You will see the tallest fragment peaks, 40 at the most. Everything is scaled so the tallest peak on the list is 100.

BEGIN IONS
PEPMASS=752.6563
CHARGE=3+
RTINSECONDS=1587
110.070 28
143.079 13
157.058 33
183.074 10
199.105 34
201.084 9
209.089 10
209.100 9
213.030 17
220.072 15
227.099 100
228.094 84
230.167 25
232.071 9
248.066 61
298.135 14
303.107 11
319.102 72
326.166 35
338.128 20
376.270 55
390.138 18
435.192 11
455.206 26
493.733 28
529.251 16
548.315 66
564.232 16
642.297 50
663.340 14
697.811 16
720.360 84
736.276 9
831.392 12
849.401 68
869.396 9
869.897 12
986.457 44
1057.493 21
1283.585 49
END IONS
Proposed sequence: SC[Carbamidomethyl]AAEPEVEPEAHEGDGDK[TMT6plex] (confidence 99%)
Error: -16.8 ppm
Bonds covered: 12 of 18
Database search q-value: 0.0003
Interpreted peaks: 376.270 -> y1+, 548.315 -> y3+, 663.340 -> y4+, 720.360 -> y5+, 849.401 -> y6+, 986.457 -> y7+, 493.733 -> y7++, 1057.493 -> y8+, 529.251 -> y8++, 1283.585 -> y10+, 642.297 -> y10++, 869.396 -> y14++, 248.066 -> b2+, 319.102 -> b3+, 390.138 -> b4+, 831.392 -> y6-H2O+, 697.811 -> y11-H2O++, 220.072 -> a2+, 143.079 -> int. AA, 183.074 -> int. AE-H2O, 199.105 -> int. EP-CO, 201.084 -> int. AE, 209.089 -> int. EP-H2O, 209.100 -> int. AH, 227.099 -> int. EP, 232.071 -> int. C[Carbamidomethyl]A, 298.135 -> int. AEP, 303.107 -> int. C[Carbamidomethyl]AA, 326.166 -> int. PEV, 435.192 -> int. PEAH, 455.206 -> int. EPEV, 564.232 -> int. PEAHE, 110.070 -> immonium H, 230.167 -> cleaved tag, 869.897 -> y14++ isotope

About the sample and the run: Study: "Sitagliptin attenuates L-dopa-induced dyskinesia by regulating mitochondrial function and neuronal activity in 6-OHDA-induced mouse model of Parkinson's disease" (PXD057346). The sample was sourced from Mus musculus. Experimental condition: run type: fraction series; material: striatum; mixed conditions: vehicle + L-dopa and sitagliptin + L-dopa; fraction: fraction 01. Digestion enzyme: trypsin. Acquisition: HCD on Orbitrap Exploris 240.